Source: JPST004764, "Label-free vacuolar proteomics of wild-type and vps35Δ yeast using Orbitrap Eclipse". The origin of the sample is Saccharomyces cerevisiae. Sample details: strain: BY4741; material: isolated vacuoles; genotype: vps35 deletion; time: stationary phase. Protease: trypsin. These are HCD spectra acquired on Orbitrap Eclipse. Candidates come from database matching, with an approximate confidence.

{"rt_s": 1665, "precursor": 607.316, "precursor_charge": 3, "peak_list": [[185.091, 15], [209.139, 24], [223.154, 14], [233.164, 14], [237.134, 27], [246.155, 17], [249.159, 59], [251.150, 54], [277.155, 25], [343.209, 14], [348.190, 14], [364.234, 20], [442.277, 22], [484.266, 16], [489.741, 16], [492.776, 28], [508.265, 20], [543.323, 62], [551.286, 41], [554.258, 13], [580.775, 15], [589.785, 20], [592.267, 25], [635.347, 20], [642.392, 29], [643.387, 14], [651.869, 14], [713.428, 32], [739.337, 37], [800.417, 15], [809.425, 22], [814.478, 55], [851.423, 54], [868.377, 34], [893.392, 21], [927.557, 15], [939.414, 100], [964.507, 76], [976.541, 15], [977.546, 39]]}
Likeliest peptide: TTEWHTHITAVTVAPR (confidence 99%)
Modifications: none
Chemical formula: C81H126N24O24
Monoisotopic mass: 1818.9377 Da
Matched intensity: 36%
Cleavages seen: 9 of 15
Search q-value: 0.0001
Taxon: Saccharomyces cerevisiae
Precursor neutral mass: 1818.926 Da
Order not fixed by the main ion series: E3-W4, H5-H7, A14-R16
Fragment annotation:
343.209  y3
442.277  y4
543.323  y5
642.392  y6
713.428  y7
814.478  y8
927.557  y9
651.869  y12++
809.425  y14++
893.392  b7
554.258  b9++
589.785  b10++
800.417  y14-H2O++
851.423  y15-NH3++
185.091  b2-H2O
580.775  b10-H2O++